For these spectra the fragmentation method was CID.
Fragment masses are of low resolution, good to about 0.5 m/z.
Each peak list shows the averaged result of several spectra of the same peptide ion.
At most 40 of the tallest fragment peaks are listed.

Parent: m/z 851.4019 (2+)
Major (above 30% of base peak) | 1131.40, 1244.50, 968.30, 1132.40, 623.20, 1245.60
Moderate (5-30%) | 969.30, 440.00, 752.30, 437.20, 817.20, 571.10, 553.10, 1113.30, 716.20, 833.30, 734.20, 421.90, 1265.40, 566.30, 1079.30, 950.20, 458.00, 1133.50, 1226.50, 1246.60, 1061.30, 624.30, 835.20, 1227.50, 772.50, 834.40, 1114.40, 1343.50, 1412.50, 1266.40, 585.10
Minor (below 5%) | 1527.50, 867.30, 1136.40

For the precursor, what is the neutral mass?
From (m/z − 1.00728) × 2 we get 1700.789 Da.

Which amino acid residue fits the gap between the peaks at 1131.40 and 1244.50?
The gap comes to 113.10. The residue that fits is leucine or isoleucine (L/I), residue mass 113.08.

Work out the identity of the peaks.
  437.20 y3 +FDR
  623.20 y5 +GE
  752.30 y6 +E
  867.30 y7 +D
  968.30 y8 +T
  1131.40 y9 +Y
  1244.50 y10 +I
  1343.50 y11 +V
  772.50 y13++ +LS
  458.00 b5
  571.10 b6 +I
  835.20 b8 +YT
  1079.30 b10 +DE
  1136.40 b11 +G
  1265.40 b12 +E
  1527.50 b14 +FD
  1113.30 y9-H2O
  1226.50 y10-H2O
  440.00 b5-H2O
  553.10 b6-H2O
  817.20 b8-H2O
  1061.30 b10-H2O
  566.30 y4 or y9++
  716.20 b7-H2O or y12++
  734.20 b7 or y6-H2O
  950.20 b9 or y8-H2O
  624.30 y5 M+1
  969.30 y8 M+1
  1132.40 y9 M+1
  1245.60 y10 M+1
  1266.40 b12 M+1

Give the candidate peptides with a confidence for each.
  SALSVIYTDEGEFDR | confident, 99%

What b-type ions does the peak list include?
b5, b6, b8, b10, b11, b12 and b14.

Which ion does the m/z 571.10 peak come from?
It is b6 at m/z 571.10: the first 6 residues (SALSVI), charge 1+.

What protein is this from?
Glycerol dehydrogenase (gldA, P0A9S5), residues 125 to 139.